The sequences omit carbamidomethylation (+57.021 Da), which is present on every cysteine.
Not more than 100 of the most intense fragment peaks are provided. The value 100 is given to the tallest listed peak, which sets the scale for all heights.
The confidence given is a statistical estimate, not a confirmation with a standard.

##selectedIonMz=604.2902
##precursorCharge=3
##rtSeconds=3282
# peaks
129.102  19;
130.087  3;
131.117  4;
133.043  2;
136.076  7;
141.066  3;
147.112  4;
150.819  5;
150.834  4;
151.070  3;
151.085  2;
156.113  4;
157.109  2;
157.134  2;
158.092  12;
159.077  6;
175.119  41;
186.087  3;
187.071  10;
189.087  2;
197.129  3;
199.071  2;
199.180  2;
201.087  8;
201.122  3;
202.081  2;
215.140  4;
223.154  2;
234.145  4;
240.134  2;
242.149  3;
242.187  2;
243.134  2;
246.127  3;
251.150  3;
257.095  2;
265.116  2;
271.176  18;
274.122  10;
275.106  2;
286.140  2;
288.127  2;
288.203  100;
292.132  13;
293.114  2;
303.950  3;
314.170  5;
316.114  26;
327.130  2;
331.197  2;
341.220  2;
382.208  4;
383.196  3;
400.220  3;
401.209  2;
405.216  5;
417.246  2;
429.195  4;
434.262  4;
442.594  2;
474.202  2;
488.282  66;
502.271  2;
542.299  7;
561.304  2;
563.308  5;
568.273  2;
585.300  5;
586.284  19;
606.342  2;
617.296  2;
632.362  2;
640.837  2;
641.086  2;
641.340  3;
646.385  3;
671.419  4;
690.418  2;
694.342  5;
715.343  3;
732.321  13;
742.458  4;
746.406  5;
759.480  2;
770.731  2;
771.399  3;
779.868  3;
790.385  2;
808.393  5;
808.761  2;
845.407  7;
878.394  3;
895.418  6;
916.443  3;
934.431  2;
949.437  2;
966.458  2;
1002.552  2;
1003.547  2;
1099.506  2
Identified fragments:
  147.112 y1
  234.145 y2
  434.262 y4
  563.308 y5
  694.342 y6
  808.393 y7
  895.418 y8
  966.458 y9
  502.271 b4
  617.296 b5
  732.321 b6
  845.407 b7
  916.443 b8
  129.102 y1-H2O
  130.087 y1-NH3
  790.385 y7-H2O
  878.394 y8-NH3
  949.437 y9-NH3
  1099.506 b10-H2O
Suggested sequence: KMEIDDLASNMETVSK [high]
Modified residues: none
Chemical formula: C74H127N19O29S2
Monoisotopic mass: 1809.8489 Da
Mass error: -0.0 ppm
Intensity explained: 15%
Bonds covered: 11 of 15
Precursor neutral mass: 1809.849 Da
Cleavage: one end was not made by the enzyme
Stretches of unproven order: K1-I4, T13-V14

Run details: The biological source of the sample is Mus musculus. Proteins were subjected to digestion with trypsin. Spectra were acquired by HCD fragmentation; the instrument was Q Exactive HF.